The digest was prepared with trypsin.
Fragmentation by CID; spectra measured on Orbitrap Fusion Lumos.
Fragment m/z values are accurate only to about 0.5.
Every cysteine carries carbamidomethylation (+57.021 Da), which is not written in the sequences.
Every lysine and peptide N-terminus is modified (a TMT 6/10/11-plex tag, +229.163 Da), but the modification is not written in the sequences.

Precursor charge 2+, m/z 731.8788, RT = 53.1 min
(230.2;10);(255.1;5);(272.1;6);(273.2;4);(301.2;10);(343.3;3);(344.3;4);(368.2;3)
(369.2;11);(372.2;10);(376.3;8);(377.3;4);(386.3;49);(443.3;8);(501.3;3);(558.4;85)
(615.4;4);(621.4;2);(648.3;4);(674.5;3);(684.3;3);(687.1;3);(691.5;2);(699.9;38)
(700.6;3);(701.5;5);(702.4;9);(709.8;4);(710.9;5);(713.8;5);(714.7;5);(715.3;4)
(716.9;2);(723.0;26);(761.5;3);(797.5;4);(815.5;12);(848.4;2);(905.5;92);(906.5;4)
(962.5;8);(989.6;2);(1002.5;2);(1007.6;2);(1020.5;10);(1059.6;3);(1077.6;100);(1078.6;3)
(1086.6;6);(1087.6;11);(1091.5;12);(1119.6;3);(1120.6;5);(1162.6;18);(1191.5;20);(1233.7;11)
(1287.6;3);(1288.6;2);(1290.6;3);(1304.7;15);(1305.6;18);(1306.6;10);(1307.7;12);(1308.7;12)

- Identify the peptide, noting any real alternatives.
  1) AAADGSLFDNPR, confident, 99%

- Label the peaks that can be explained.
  [(272.1, "y2+"), (386.3, "y3+"), (501.3, "y4+"), (648.3, "y5+"), (761.5, "y6+"), (848.4, "y7+"), (905.5, "y8+"), (1020.5, "y9+"), (1091.5, "y10+"), (1162.6, "y11+"), (301.2, "b1+"), (372.2, "b2+"), (443.3, "b3+"), (558.4, "b4+"), (615.4, "b5+"), (702.4, "b6+"), (815.5, "b7+"), (962.5, "b8+"), (1077.6, "b9+"), (1191.5, "b10+"), (1288.6, "b11+"), (255.1, "y2-NH3+"), (368.2, "y3-H2O+"), (369.2, "y3-NH3+"), (1002.5, "y9-H2O+"), (684.3, "b6-H2O+"), (797.5, "b7-H2O+"), (1059.6, "b9-H2O+"), (344.3, "a2+"), (674.5, "a6+"), (723.0, "prec-H2O++"), (906.5, "y8+ isotope"), (1078.6, "b9+ isotope")]

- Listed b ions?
  b1, b2, b3, b4, b5, b6, b7, b8, b9, b10 and b11.